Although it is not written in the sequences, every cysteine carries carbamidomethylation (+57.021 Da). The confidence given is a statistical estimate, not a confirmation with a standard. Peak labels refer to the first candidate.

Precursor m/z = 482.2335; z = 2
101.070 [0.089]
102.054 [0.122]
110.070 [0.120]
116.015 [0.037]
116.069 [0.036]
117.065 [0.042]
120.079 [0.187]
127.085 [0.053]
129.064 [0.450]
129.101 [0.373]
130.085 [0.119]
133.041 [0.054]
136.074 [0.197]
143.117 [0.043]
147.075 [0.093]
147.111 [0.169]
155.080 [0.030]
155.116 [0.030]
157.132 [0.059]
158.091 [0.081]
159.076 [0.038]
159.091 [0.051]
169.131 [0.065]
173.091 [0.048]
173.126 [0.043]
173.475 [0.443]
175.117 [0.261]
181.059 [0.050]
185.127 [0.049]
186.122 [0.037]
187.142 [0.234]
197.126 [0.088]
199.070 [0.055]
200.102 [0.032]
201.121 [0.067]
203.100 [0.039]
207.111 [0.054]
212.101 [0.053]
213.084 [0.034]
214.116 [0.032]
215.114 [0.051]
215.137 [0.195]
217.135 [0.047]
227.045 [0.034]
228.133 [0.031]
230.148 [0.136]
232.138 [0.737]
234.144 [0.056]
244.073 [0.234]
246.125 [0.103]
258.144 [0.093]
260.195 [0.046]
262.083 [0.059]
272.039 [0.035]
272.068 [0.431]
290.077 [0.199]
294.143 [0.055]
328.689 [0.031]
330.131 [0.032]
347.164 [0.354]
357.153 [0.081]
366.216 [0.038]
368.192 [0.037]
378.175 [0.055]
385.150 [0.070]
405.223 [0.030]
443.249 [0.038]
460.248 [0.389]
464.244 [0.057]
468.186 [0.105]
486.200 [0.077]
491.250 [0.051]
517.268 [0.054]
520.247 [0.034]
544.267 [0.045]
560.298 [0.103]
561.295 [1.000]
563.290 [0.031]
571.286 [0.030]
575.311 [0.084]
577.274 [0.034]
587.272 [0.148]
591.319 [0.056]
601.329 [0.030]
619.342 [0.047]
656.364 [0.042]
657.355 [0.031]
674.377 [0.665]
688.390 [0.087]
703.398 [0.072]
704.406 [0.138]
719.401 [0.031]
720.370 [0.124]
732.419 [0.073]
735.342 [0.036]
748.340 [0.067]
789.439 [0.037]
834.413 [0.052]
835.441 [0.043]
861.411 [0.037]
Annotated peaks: 175.12 y1; 232.14 y2; 347.16 y3; 460.25 y4; 561.30 y5; 674.38 y6; 834.41 y7; 290.08 b2; 158.09 y1-NH3; 215.11 y2-NH3; 544.27 y5-NH3; 656.36 y6-H2O; 657.36 y6-NH3; 328.69 y6-H2O++; 272.07 b2-H2O; 385.15 b3-H2O; 486.20 b4-H2O; 102.05 a1; 262.08 a2; 187.14 LT-CO internal; 197.13 LT-H2O internal; 215.14 LT internal; 443.25 LTLD internal; 133.04 imm C(cam)
Match: ECLTLDGR 99%
Mods: only the fixed ones
Chemical formula: C38H66N12O15S
Calculated monoisotopic mass: 962.4491 Da
Precursor error: +3.4 ppm
Bond coverage: 7 of 7
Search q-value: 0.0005
Protein match: Erythroid membrane-associated protein (H4Q32_000707, A0ABQ8LLX4)
Order taken from the database: none

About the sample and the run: Species: Labeo rohita. Sample details: material: intestine tissue; treatment: vehicle (PBS injection); time: 48 hours post infection. The proteins had been digested by trypsin. For these measurements the instrument was Orbitrap Fusion and fragmentation was done by HCD.